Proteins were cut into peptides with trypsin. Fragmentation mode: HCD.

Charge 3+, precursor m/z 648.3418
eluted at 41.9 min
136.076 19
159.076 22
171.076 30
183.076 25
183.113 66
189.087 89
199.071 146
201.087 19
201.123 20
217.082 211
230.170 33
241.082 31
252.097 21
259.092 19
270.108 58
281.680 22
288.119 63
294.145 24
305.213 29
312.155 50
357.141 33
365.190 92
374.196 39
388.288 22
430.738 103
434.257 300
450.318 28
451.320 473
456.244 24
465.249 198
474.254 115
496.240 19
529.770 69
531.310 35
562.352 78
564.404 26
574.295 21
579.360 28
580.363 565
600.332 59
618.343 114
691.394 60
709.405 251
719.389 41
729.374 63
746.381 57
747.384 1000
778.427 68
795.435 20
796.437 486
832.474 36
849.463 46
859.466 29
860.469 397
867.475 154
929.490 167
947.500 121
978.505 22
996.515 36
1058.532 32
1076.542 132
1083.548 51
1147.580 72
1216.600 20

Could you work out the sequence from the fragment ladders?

Precursor m/z = 648.3418, charge = 3+, neutral mass = 1942.004 Da.

y series, read from the C-terminus, beginning at water plus a proton (19.018):
y1 451.320: +432.302 = K(+304.21)
y2 580.363: +129.043 = E
y3 709.405: +129.042 = E
y4 796.437: +87.032 = S
y5 867.475: +71.038 = A
y6 996.515: +129.040 = E
y7 1083.548: +87.033 = S
From: last y ion; to: whole peptide (MH+); difference: 859.46 = an unassigned stretch

b series, N-terminal residue first, counted from a proton (1.007):
b1 434.257: +433.250 = E with the terminal +304.21
b2 531.310: +97.053 = P
b3 618.343: +87.033 = S
b4 747.384: +129.041 = E
b5 860.469: +113.085 = L/I
b6 947.500: +87.031 = S
b7 1076.542: +129.042 = E
b8 1147.580: +71.038 = A

The peptide in the match is (tmtpro)-EPSEISEASEEK(tmtpro), at 1942.003 Da by calculation. The mass differences alone cannot distinguish L from I.

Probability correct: 99%
Identified fragments: {"159.076": "int AS", "183.076": "int EA-18", "183.113": "int IS-18", "189.087": "int SE-28", "199.071": "int SE-18", "201.087": "int EA", "201.123": "int IS", "217.082": "int SE", "241.082": "int EE-18", "259.092": "int EE", "270.108": "int SEA-18", "281.680": "y2-18(2+)", "288.119": "int SEA", "305.213": "tag ion", "434.257": "b1", "451.320": "y1", "531.310": "b2", "562.352": "y2-18", "580.363": "y2", "600.332": "b3-18", "618.343": "b3", "691.394": "y3-18", "709.405": "y3", "719.389": "a4", "729.374": "b4-18", "746.381": "y11-18(2+)", "747.384": "b4", "778.427": "y4-18", "796.437": "y4", "832.474": "a5", "849.463": "y5-18", "860.469": "b5", "867.475": "y5", "929.490": "b6-18", "947.500": "b6", "978.505": "y6-18", "996.515": "y6", "1058.532": "b7-18", "1076.542": "b7", "1083.548": "y7", "1147.580": "b8", "1216.600": "b9-18"}